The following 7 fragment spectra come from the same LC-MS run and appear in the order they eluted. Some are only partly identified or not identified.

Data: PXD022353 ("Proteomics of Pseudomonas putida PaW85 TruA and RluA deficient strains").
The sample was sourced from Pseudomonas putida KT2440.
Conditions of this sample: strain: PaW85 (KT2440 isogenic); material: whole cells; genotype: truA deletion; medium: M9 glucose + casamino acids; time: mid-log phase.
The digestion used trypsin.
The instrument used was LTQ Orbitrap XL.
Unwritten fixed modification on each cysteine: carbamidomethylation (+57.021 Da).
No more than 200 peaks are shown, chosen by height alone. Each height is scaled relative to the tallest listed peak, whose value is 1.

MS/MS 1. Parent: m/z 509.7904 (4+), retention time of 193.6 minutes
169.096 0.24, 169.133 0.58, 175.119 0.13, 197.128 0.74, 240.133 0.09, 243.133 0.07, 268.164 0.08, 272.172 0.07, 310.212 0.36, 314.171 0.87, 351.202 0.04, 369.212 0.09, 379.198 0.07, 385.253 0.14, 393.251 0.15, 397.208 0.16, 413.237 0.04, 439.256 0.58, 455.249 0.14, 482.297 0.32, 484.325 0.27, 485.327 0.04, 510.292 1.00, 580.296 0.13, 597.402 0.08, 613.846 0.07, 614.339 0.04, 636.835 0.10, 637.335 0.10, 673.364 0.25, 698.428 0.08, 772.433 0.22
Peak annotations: 175.119: y1 +R, 673.364: y6, 772.433: y7 +V, 455.249: y8++ +H, 580.296: y10++ +SY, 636.835: y11++ +L, 369.212: b4, 351.202: b4-H2O, 637.335: y11++ isotope
Candidate peptides:
* ISPAAPLILSYHVALDQAR selected as M+1 - 90%
Theoretical neutral mass: 2034.1262 Da

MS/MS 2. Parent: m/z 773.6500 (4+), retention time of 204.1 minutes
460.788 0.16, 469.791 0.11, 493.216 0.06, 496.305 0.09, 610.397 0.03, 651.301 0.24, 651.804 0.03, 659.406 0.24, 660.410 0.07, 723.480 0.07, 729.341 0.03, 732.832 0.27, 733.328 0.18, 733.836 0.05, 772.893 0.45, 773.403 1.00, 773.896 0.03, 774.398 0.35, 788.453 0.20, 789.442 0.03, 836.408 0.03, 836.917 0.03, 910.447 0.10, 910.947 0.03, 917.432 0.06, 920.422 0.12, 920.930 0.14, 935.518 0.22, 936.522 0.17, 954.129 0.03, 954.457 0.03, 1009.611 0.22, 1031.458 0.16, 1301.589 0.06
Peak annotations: 493.216: y4, 729.341: y6 +HV, 917.432: y8 +ST, 1031.458: y9 +N, 1301.589: y12 +GNV, 651.301: y12++, 732.832: y13++ +Y, 920.422: y16++ +FDI, 610.397: b6, 723.480: b7 +I, 469.791: b9++ +NT, 1009.611: b10 +A, 460.788: b9-H2O++, 496.305: b10-H2O++, 651.804: y12++ isotope, 733.328: y13++ isotope, 733.836: y13++ 2nd isotope, 920.930: y16++ isotope
Candidate peptides:
* RLGIIGINTALEFDIYGNVNSTHVCGTR selected as M+1 - 65%
* RLGIIGINTALEFDLYGNVNSTHVCGTR selected as M+1 - 25%
These differ only by I and L, which have the same mass.

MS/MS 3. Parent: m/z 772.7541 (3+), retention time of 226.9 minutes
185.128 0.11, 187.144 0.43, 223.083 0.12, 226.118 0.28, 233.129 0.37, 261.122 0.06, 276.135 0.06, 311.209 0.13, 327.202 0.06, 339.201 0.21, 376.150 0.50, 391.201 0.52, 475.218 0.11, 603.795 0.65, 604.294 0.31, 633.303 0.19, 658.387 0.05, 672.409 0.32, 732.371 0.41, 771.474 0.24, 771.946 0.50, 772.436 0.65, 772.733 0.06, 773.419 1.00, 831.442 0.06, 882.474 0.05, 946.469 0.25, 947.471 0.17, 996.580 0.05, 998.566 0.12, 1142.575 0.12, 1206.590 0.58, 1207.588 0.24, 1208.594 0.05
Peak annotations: 391.201: y3 +PM[+15.9949]K, 633.303: y5 +NQ, 732.371: y6 +V, 831.442: y7 +V, 946.469: y8 +D, 1206.590: y10 +PY, 603.795: y10++, 185.128: b2 +AL, 672.409: b6, 996.580: b10, 327.202: y3-CH4SO, 882.474: y8-CH4SO, 226.118: internal QP, 233.129: internal PY-CO, 261.122: internal PY, 276.135: internal FQ, 339.201: internal PAGL, 376.150: internal PYD, 475.218: internal PYDV, 604.294: y10++ isotope, 947.471: y8 isotope, 1207.588: y10 isotope, 1208.594: y10 2nd isotope
Candidate peptides:
* ALLFQVVPAGLPYDVVNQPM[+15.9949]K selected as M+1 - 90%
Theoretical neutral mass: 2314.2395 Da

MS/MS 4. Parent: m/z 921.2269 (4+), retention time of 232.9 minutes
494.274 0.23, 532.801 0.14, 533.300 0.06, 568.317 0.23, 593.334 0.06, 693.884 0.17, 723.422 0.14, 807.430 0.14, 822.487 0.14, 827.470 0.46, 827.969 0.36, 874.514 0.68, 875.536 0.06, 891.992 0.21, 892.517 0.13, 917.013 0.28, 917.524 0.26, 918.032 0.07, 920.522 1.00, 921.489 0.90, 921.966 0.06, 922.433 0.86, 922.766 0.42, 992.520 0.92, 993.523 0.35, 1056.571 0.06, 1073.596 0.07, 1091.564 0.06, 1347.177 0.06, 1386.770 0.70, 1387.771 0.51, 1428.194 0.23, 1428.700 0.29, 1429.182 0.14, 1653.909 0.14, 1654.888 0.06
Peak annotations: 1091.564: y9, 1386.770: y12 +PVV, 693.884: y12++, 1653.909: y15 +PAV, 827.470: y15++, 891.992: y16++ +E, 1056.571: y19++ +Q[+0.9840]SL, 827.969: y15++ isotope, 1387.771: y12 isotope
Candidate peptides:
* EMPKVTQQSAQLTQQ[+0.9840]SLEPAVPVVNKLLEDMTK - 20%
* EMPKVTQQSAQ[+0.9840]LTQQSLEPAVPVVNKLLEDMTK - 10%
* EMPKVTQ[+0.9840]QSAQLTQQSLEPAVPVVNKLLEDMTK - 10%
* EMPKVTQQ[+0.9840]SAQLTQQSLEPAVPVVNKLLEDMTK - 10%

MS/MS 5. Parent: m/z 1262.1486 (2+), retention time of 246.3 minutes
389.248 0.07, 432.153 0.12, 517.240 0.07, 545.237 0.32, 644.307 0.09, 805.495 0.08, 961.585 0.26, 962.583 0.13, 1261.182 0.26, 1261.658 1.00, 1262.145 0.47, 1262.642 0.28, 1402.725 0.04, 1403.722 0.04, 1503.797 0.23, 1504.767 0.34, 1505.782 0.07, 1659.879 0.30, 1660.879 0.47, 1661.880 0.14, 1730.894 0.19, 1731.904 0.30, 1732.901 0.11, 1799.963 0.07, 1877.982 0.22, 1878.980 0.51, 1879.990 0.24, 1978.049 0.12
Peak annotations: 389.248: y3 +NKK, 805.495: y7, 961.585: y9 +GV, 1402.725: y12 +YYD, 1503.797: y13 +T, 1659.879: y15 +GV, 1730.894: y16 +A, 1877.982: y17 +F, 432.153: b5, 545.237: b6 +L, 644.307: b7 +V, 517.240: a6, 962.583: y9 isotope, 1403.722: y12 isotope, 1660.879: y15 isotope, 1661.880: y15 2nd isotope, 1731.904: y16 isotope, 1732.901: y16 2nd isotope, 1878.980: y17 isotope, 1879.990: y17 2nd isotope
Candidate peptides:
* DAGMGLVFAGVTYYDGVGFLVNKK selected as M+2 - 90%
Theoretical neutral mass: 2520.2723 Da

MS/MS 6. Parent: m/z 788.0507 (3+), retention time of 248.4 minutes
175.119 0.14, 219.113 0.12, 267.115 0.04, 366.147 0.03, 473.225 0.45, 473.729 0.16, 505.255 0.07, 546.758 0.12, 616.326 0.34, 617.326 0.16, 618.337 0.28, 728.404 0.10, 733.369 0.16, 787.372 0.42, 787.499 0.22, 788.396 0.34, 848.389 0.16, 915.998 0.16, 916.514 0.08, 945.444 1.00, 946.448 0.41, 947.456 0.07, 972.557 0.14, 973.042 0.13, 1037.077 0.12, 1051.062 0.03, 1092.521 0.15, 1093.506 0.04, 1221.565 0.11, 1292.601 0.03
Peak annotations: 175.119: y1 +R, 505.255: y4 +AQM, 618.337: y5 +L, 733.369: y6 +D, 848.389: y7 +D, 945.444: y8 +P, 473.225: y8++, 1092.521: y9 +F, 546.758: y9++, 1221.565: y10 +E, 1292.601: y11 +A, 787.372: precursor+++, 219.113: internal FA, 473.729: y8++ isotope, 946.448: y8 isotope, 947.456: y8 2nd isotope
Candidate peptides:
* YM[+15.9949]ALLQANFAEFPDDLAQMR selected as M+2 - 55%
* YM[+15.9949]ALLKANFAEFPDDLAQMR selected as M+2 - 30%
The evidence is split between these peptides.

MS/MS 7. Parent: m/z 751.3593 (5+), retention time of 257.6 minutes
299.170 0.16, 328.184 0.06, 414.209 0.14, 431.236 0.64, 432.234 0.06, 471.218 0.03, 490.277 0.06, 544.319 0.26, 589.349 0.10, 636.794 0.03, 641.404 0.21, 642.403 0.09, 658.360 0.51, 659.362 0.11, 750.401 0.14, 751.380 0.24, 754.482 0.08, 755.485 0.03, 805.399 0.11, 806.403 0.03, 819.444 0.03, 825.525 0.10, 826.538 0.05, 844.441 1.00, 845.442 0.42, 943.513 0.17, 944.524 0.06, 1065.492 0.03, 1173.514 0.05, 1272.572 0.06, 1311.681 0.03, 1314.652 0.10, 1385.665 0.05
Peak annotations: 431.236: y4, 544.319: y5 +L, 658.360: y6 +N, 844.441: y7 +W, 943.513: y8 +V, 1314.652: y12, 328.184: b3 +IVD, 1272.572: b11, 636.794: b11++, 1385.665: b12 +L, 414.209: y4-NH3, 299.170: internal LGQ, 659.362: y6 isotope, 845.442: y7 isotope, 944.524: y8 isotope
Candidate peptides:
* IVDPEDRNTTMLFGDAATATWMGENAVWNLGQAR selected as M+2 - 90%
Theoretical neutral mass: 3749.7566 Da